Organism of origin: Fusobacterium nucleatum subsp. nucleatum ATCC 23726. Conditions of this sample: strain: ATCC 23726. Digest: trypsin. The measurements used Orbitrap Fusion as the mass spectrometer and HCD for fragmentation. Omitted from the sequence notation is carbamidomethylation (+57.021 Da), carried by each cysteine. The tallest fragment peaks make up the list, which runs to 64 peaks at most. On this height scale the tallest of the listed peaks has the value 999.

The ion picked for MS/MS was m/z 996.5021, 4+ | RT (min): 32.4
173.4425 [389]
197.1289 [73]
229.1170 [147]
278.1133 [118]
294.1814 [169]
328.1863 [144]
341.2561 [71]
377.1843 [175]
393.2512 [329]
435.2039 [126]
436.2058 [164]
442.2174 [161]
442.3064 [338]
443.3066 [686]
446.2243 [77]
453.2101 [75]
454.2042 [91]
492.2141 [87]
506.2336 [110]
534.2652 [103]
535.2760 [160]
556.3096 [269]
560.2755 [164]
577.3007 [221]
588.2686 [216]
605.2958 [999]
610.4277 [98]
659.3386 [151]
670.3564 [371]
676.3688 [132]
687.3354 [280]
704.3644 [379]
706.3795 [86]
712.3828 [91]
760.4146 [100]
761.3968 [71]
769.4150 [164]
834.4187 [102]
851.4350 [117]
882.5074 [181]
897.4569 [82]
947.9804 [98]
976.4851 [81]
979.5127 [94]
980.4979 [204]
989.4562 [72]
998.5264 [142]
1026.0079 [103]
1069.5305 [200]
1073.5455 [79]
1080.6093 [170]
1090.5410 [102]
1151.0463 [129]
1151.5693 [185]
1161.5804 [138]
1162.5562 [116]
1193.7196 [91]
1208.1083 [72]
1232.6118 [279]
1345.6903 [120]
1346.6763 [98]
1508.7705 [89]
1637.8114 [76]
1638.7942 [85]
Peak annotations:
ion	m/z
y11	1232.6118
y20²⁺	1069.5305
b13	1080.6093
y10	1161.5804
y21²⁺	1151.0463
y12	1345.6903
y19²⁺	1026.0079
y9	1090.5410
y6	760.4146
b6	610.4277
y17²⁺	947.9804
b14	1193.7196
y13	1508.7705
y16²⁺	897.4569
y8	976.4851
y14	1637.8114
b3	341.2561
Best candidate: IKVIGVGGGGGNAINDM[Oxidation]LYSGVTGVEYIAANTDKQDLEK
P(correct): 0.90
Mods: oxidation on M17
Elemental formula: C172H280N46O60S
Intensity explained: 19%
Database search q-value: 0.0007
Species: Fusobacterium nucleatum